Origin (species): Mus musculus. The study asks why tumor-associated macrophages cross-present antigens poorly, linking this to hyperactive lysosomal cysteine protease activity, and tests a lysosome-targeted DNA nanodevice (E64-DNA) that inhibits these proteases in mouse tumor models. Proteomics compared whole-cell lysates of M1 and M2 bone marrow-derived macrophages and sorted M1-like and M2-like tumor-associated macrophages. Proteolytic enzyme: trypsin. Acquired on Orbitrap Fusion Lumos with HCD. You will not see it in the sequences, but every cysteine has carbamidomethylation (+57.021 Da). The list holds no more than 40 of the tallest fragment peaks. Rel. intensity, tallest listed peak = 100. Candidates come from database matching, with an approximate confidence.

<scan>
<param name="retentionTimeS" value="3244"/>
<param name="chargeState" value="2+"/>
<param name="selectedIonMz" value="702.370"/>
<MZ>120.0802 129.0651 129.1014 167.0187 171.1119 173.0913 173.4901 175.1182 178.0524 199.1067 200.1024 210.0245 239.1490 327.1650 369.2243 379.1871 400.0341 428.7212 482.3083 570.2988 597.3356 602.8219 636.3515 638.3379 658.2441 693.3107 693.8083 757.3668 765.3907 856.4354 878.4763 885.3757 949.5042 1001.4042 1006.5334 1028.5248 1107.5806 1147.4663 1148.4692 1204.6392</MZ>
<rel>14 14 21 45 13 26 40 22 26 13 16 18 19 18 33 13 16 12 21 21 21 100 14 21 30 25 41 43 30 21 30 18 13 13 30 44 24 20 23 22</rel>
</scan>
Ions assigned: 175.1182 y1, 636.3515 y5, 765.3907 y6, 878.4763 y7, 949.5042 y8, 1006.5334 y9, 1107.5806 y10, 1204.6392 y11, 602.8219 y11²⁺, 638.3379 y12²⁺, 129.0651 b2, 200.1024 b3, 327.1650 int(APTG)
First choice: GAAPTGAIETTMKR (prob. 0.99)
Elemental formula: C58H102N18O20S
Intensity explained: 35%
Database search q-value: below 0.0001
Organism: Mus musculus